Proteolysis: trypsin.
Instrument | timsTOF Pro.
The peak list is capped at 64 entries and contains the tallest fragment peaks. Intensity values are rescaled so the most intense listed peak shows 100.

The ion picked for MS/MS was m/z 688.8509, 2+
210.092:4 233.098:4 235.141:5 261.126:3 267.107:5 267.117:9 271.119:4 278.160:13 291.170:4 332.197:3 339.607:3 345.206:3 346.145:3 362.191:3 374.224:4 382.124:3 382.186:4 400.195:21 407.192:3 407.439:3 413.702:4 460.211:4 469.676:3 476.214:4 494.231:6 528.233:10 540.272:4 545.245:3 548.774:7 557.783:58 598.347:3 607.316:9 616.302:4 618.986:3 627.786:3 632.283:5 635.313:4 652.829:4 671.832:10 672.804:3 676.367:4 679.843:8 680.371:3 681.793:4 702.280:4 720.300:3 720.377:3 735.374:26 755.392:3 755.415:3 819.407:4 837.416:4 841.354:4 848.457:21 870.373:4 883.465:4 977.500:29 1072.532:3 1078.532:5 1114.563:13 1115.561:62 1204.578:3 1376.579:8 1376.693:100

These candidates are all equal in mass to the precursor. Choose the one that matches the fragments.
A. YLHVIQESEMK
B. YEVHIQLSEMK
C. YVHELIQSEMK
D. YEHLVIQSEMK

YVHELIQSEMK (C).

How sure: 99%
Interpreted peaks: 235.141 -> a2, 261.126 -> y2-NH3, 382.186 -> b3-H2O, 400.195 -> b3, 407.192 -> y3, 476.214 -> y4-H2O, 494.231 -> y4, 548.774 -> y9-H2O++, 557.783 -> y9++, 607.316 -> y10++, 679.843 -> prec-H2O++, 735.374 -> y6, 755.415 -> b6, 848.457 -> y7, 883.465 -> b7, 977.500 -> y8, 1114.563 -> y9, 1376.693 -> prec